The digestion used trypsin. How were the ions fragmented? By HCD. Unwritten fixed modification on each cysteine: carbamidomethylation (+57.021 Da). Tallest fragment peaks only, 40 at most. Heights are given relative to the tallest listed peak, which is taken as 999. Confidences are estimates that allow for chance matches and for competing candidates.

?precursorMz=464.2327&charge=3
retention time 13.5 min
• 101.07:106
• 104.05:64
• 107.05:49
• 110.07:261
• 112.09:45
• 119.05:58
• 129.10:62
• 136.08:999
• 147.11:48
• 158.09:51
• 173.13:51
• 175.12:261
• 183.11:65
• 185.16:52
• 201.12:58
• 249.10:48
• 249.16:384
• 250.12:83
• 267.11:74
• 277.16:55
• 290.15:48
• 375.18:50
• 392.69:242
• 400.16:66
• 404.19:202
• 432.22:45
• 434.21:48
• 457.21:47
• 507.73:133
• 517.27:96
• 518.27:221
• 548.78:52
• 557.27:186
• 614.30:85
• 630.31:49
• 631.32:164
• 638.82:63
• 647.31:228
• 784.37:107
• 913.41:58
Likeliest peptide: NYRPTQNLNDR
Confidence: 99%
Monoisotopic mass: 1389.6749 Da
Precursor mass error: +1.0 ppm
Bond coverage: 7 of 10
Measured neutral mass: 1389.676 Da
Interpreted peaks: 101.07 is immonium Q; 112.09 is immonium R-NH3; 136.08 is immonium Y; 158.09 is y1-NH3; 175.12 is y1; 250.12 is a2; 290.15 is y2; 404.19 is y3; 434.21 is b3; 517.27 is y4; 548.78 is y9-NH3 2+; 630.31 is y10-NH3 2+; 631.32 is y5; 638.82 is y10 2+
Probably mixed in: YIVTEHEGSQAR, 3+, precursor 463.90. Ions: 277.16 is b2; 518.27 is y5; 647.31 is y6; 784.37 is y7; 913.41 is y8